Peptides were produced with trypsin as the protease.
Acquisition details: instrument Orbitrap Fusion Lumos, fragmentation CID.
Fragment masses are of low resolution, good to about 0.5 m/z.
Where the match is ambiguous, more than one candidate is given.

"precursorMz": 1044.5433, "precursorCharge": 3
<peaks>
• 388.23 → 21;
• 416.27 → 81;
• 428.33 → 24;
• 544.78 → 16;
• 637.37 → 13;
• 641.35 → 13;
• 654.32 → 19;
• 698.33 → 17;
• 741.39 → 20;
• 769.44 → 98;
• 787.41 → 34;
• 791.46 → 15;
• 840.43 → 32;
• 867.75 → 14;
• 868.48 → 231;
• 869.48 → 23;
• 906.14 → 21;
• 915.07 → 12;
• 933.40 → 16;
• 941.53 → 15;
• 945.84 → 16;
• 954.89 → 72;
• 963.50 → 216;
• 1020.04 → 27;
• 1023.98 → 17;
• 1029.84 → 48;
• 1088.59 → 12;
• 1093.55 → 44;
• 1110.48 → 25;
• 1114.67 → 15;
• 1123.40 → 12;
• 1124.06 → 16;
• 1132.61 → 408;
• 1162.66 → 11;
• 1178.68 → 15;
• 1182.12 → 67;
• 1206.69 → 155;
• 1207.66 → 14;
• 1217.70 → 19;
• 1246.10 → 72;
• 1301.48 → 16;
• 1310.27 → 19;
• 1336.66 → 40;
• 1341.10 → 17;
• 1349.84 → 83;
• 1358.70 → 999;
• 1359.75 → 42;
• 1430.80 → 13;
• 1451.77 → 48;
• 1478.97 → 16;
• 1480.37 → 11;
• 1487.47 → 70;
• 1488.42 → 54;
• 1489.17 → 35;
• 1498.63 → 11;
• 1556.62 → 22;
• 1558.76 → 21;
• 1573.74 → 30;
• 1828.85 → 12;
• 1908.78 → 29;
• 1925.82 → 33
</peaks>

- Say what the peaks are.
  388.23 a1+; 416.27 b1+; 428.33 y3+; 641.35 b3+; 654.32 y5+; 698.33 b4+; 769.44 b5+; 787.41 y14++; 840.43 a6+; 868.48 b6+; 869.48 b6+ iso1; 963.50 y18++; 1020.04 y19++; 1093.55 b8+; 1132.61 y21++; 1182.12 y22++; 1206.69 b9+; 1207.66 b9+ iso1; 1246.10 y24++; 1349.84 y26-H2O++; 1358.70 y26++; 1558.76 b13+; 1573.74 y14+; 1828.85 y17+; 1925.82 y18+

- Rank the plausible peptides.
  [TMT6plex]-WPQGAVPQLPPSAPATSEMTTTPERPR
How sure: 99%
Competing matches: none

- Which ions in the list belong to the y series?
  y3, y5, y14, y17, y18, y19, y21, y22, y24 and y26.

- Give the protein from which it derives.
  Multifunctional protein CAD (CAD, P27708), residues 1812 to 1838.

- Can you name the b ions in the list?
  b1, b3, b4, b5, b6, b8, b9 and b13.

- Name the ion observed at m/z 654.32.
  Peak at m/z 654.32, assigned y5+: the last 5 residues (PERPR), charge 1+.